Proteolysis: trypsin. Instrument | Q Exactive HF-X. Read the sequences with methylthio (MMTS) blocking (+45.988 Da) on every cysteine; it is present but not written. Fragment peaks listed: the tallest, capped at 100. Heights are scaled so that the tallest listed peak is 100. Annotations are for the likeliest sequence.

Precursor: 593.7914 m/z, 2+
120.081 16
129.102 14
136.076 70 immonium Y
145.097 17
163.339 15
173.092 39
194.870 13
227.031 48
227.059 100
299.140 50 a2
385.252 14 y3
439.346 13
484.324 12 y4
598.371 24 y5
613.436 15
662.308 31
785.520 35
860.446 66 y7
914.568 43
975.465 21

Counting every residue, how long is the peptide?
Length: 9 residues.

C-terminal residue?
Arginine, R.

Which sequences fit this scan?
YYCLNVPLR
Estimated probability: 99%